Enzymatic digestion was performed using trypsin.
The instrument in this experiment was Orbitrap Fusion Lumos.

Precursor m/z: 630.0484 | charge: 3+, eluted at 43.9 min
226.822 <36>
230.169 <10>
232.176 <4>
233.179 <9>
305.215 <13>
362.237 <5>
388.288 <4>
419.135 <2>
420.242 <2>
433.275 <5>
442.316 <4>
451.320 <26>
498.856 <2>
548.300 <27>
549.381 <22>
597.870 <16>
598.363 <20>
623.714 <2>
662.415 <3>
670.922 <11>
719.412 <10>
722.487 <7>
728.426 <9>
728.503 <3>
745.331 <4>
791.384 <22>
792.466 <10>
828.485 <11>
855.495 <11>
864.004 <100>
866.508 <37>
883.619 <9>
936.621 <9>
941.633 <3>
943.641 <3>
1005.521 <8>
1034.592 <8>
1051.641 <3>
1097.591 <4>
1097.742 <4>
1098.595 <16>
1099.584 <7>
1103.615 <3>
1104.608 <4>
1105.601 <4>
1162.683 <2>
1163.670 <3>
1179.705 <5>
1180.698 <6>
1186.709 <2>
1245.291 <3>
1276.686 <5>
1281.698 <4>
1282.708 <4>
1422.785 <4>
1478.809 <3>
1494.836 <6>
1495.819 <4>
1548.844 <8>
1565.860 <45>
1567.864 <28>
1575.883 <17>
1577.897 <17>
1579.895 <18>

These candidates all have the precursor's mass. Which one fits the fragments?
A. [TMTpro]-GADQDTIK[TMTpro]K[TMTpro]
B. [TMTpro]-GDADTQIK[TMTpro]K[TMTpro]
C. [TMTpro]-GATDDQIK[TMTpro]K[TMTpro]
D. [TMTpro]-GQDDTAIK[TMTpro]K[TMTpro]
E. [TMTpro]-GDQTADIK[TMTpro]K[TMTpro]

[TMTpro]-GADQDTIK[TMTpro]K[TMTpro], candidate A. b and y ions matched: 13 for A, 9 for B, 9 for C, 7 for D and 7 for E.

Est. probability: 0.99
Peak identities: 305.22 whole tag | 362.24 b1 | 433.28 b2 | 442.32 y2++ | 451.32 y1 | 498.86 y3++ | 548.30 b3 | 549.38 y4++ | 662.42 y6-NH3++ | 670.92 y6++ | 719.41 b8++ | 791.38 b5 | 883.62 y2 | 1005.52 b7 | 1097.74 y4